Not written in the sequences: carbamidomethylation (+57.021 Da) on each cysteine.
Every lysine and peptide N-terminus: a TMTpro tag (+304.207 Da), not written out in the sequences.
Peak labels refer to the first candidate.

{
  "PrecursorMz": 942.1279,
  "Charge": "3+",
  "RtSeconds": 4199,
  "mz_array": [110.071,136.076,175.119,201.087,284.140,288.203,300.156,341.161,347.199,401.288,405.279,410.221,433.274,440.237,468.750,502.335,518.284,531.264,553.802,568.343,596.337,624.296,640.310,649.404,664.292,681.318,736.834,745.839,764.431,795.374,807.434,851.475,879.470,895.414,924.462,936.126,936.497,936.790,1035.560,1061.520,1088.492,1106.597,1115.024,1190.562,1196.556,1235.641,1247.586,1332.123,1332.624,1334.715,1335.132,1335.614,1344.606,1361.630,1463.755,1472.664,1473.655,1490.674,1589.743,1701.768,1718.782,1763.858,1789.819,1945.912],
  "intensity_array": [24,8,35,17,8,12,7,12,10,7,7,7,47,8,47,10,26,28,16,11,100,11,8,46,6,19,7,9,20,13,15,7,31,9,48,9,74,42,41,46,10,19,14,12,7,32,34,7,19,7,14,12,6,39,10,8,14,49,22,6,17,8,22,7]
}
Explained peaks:
* 110.07 = H immonium
* 136.08 = Y immonium
* 175.12 = y1
* 201.09 = internal AE
* 284.14 = internal PW
* 288.20 = y2
* 300.16 = internal VAE
* 341.16 = internal PWG
* 401.29 = y3
* 405.28 = a1
* 433.27 = b1
* 502.34 = y4
* 531.26 = y8(2+)
* 568.34 = a2
* 596.34 = b2
* 624.30 = y10(2+)
* 640.31 = internal PWGVAE
* 649.40 = y5
* 681.32 = y11(2+)
* 736.83 = y12-H2O(2+)
* 745.84 = y12(2+)
* 764.43 = y6
* 795.37 = y13(2+)
* 851.48 = a4
* 879.47 = b4
* 895.41 = y15(2+)
* 924.46 = y7
* 936.13 = parent-H2O(3+)
* 936.50 = b5
* 1035.56 = b6
* 1061.52 = y8
* 1088.49 = b16(2+)
* 1106.60 = b7
* 1115.02 = y19(2+)
* 1190.56 = y9
* 1196.56 = y20(2+)
* 1235.64 = b8
* 1247.59 = y10
* 1334.72 = b9
* 1344.61 = y11-NH3
* 1361.63 = y11
* 1463.76 = b10
* 1472.66 = y12-H2O
* 1473.66 = y12-NH3
* 1490.67 = y12
* 1589.74 = y13
* 1701.77 = y14-NH3
* 1718.78 = y14
* 1763.86 = b13
* 1789.82 = y15
* 1945.91 = y17
Best match: QYPWGVAEVENGEHCDFTILR
Estimated probability: 0.99
Competing matches: none
Molecular formula: C120[13C]7H187N31[15N]2O38S
Backbone bonds with an ion: 19 of 20
Protein: Septin-7 (Septin7, O55131)
Taxon: Mus musculus
Observed mass: 2823.362 Da

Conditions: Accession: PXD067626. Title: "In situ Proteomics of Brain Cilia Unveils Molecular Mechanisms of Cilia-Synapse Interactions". Sample organism: Mus musculus. Sample conditions: extract: streptavidin-enriched biotinylated proteins. Protease for the digest: trypsin. Dissociation method: HCD.